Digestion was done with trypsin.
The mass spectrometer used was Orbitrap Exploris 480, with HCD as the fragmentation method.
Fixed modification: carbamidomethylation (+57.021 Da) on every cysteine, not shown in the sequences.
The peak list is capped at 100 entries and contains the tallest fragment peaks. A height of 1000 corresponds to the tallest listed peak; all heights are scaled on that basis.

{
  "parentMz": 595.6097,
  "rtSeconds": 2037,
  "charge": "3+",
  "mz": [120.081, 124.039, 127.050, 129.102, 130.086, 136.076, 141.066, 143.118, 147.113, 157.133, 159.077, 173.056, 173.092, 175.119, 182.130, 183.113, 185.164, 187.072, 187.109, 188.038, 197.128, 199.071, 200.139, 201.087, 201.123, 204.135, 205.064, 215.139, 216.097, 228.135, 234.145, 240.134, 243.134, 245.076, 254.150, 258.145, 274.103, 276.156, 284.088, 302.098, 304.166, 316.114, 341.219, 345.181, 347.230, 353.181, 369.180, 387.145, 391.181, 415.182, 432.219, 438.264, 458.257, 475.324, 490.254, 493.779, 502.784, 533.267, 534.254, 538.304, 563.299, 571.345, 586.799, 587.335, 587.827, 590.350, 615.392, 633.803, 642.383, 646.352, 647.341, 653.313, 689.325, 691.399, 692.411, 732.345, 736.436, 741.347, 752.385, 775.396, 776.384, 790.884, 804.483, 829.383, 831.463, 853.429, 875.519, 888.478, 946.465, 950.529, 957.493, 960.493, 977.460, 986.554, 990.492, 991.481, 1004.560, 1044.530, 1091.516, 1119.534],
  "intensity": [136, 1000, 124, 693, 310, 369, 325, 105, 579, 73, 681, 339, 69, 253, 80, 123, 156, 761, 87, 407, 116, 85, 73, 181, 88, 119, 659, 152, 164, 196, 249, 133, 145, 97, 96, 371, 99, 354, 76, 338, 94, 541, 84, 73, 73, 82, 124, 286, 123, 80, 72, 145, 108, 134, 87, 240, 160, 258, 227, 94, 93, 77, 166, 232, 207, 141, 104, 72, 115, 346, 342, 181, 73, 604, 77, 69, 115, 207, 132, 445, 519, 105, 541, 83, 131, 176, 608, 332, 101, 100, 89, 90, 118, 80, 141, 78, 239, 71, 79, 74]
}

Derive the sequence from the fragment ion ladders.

Precursor m/z 595.6097 at 3+ works out to 1783.807 Da neutral mass.

Starting from water plus a proton (19.018), the y series reads from the C-terminus:
y1 147.113: +128.095 = K
y2 276.156: +129.043 = E
y3 391.181: +115.025 = D
y4 490.254: +99.073 = V
y5 653.313: +163.059 = Y
y6 752.385: +99.072 = V
y7 853.429: +101.044 = T
y8 990.492: +137.063 = H
y9 1119.534: +129.042 = E
Delta mass, final y ion to intact peptide (MH+): 665.28 = a stretch that the mass alone does not identify

Together the steps give [gap 665.28]EHTVYVDEK, with each open stretch written as its mass.

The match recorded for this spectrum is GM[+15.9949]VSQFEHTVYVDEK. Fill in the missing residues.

GM[+15.9949]VSQF accounts for the 665.28 gap (calc. 665.284).
Whole peptide: calculated 1783.809 Da, measured 1783.807.

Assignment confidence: 0.99
Ions assigned: immonium F 120.08, y1-H2O 129.10, y1-NH3 130.09, immonium Y 136.08, b2-CH4SO 141.07, y1 147.11, b2 205.06, b3-CH4SO 240.13, y2-H2O 258.15, y2 276.16, y3 391.18, y4 490.25, y10++ 633.80, y5 653.31, y11-NH3++ 689.33, y12-H2O++ 732.35, y12++ 741.35, y6 752.39, y13++ 790.88, y7 853.43, y8 990.49, y9 1119.53